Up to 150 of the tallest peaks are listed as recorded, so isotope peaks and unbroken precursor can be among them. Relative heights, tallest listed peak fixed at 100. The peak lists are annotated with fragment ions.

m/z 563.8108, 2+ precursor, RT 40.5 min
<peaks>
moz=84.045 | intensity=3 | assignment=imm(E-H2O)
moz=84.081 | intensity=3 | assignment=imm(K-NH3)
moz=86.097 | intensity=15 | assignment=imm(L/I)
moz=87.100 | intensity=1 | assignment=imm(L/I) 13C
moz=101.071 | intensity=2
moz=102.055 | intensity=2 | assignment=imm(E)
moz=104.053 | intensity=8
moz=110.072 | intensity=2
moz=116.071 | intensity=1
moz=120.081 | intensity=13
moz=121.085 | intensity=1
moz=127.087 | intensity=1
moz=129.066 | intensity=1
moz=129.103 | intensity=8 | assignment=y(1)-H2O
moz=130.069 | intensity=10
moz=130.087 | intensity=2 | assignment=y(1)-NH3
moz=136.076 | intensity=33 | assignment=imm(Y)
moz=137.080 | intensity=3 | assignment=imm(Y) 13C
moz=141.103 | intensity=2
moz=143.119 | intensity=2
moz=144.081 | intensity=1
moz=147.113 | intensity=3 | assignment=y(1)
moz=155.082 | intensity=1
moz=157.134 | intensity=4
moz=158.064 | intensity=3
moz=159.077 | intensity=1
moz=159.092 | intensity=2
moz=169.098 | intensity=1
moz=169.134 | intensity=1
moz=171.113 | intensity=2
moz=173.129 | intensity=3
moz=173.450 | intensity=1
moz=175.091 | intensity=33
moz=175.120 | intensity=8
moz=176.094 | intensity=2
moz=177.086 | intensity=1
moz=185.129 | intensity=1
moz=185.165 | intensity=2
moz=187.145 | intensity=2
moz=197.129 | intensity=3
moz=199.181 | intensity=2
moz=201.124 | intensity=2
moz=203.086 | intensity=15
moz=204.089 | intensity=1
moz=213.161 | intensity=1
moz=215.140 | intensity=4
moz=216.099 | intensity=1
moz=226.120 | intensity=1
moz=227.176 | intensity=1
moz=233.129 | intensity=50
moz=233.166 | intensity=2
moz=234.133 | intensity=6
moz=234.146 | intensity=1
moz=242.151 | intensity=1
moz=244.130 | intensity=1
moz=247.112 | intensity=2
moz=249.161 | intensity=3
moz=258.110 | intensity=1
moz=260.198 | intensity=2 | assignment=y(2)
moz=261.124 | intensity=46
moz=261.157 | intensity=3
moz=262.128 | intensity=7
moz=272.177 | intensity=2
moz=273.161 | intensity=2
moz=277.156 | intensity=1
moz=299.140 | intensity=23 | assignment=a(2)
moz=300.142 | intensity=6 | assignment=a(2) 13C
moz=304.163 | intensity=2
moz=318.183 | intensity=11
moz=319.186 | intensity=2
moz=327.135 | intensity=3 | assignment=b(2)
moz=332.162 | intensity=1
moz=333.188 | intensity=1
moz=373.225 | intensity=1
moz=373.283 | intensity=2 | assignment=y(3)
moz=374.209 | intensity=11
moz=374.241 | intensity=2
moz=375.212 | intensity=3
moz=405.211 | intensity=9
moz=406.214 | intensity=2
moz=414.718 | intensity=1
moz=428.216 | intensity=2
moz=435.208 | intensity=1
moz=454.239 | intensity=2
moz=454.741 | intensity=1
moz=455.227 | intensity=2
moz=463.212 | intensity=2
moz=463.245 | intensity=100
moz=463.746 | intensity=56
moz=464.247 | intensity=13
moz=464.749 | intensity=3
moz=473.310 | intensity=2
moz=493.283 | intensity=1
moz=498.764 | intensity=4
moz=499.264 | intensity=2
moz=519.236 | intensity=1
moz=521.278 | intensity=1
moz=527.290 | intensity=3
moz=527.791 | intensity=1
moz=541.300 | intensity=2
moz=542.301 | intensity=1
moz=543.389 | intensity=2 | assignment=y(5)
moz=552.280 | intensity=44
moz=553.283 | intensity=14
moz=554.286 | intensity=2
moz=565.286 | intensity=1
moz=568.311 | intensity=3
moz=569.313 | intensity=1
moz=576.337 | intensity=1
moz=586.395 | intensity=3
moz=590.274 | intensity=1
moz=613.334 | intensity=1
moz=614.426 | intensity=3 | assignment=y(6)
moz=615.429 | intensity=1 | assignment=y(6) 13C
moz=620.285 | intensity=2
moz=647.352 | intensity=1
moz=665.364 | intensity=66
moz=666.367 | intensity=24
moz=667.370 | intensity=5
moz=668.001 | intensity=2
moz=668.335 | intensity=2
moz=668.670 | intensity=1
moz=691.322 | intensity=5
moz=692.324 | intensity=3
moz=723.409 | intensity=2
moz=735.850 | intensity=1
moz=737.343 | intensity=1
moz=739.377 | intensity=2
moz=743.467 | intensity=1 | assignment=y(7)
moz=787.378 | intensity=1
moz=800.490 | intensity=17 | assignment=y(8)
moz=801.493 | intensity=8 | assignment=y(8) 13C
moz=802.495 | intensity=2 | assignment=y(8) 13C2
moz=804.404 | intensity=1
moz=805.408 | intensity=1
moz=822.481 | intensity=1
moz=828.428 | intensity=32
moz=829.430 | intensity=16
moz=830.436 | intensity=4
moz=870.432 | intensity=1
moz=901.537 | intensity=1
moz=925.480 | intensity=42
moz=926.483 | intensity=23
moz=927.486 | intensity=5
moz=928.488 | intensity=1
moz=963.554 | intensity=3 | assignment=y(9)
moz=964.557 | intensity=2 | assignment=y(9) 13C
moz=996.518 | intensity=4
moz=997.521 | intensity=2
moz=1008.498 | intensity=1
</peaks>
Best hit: YYGEAGLIIK
Confidence in the match: 85%
Chemical formula: C54H83N11O15 | Monoisotopic mass: 1125.6070 Da | Mass error: +0.0 ppm | Explained intensity: 15% | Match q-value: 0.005 | Peptide ends: one end was not made by the enzyme | Residues whose order the peaks leave open: G6-L7

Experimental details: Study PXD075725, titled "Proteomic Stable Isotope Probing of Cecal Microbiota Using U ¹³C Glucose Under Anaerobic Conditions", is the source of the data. The sample: organism: mouse cecal microbiota; treatment: 100% U-13C glucose labelling; medium: deoxygenated M9 medium with 0.3 g/L sodium thioglycolate; setting: anaerobic incubation. Proteolysis: trypsin. Tandem mass spectra were obtained on Orbitrap Fusion Lumos by means of HCD fragmentation.